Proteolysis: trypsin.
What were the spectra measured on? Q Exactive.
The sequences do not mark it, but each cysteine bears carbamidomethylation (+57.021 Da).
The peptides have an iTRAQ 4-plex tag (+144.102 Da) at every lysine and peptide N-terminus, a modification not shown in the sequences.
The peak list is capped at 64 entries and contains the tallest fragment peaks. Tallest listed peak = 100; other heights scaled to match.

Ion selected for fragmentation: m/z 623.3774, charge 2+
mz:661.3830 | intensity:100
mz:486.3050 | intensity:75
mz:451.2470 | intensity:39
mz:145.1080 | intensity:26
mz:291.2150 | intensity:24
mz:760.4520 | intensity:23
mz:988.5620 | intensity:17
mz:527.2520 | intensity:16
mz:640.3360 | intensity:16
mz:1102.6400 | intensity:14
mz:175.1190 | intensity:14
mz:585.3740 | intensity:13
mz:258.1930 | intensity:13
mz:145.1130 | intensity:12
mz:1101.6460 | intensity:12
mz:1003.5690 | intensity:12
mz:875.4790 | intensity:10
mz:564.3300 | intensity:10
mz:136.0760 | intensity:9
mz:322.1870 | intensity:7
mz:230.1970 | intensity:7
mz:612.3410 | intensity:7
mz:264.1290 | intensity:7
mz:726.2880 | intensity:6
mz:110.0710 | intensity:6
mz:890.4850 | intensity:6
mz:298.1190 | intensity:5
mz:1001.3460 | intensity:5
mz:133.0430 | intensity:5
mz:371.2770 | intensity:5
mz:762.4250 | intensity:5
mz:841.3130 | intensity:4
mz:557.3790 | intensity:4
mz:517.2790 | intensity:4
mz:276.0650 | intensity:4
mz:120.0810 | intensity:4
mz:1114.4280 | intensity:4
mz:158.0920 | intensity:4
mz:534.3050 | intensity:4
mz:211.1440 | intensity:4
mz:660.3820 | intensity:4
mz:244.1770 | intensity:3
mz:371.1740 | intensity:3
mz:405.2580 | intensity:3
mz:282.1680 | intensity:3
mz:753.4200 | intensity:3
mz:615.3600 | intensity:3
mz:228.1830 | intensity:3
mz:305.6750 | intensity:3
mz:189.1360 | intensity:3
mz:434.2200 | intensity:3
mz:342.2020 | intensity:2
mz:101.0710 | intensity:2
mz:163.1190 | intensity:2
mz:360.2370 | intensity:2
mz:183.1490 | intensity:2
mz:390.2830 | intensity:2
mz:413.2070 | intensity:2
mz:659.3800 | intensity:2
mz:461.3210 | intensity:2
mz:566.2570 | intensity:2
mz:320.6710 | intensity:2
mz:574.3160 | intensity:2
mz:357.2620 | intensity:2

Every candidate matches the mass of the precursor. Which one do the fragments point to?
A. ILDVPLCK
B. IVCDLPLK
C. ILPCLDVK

The answer is A.

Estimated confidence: secure, 99%
Identified fragments: y1 = 291.2150 | y2 = 451.2470 | y3 = 564.3300 | y4 = 661.3830 | y5 = 760.4520 | y6 = 875.4790 | y7 = 988.5620 | b1 = 258.1930 | b2 = 371.2770 | b3 = 486.3050 | b4 = 585.3740 | y2-NH3 = 434.2200 | a1 = 230.1970 | a4 = 557.3790 | internal-PL-CO = 183.1490 | internal-PL = 211.1440 | internal-PLC = 371.1740 | imm. C(cam) = 133.0430 | cleaved tag = 145.1080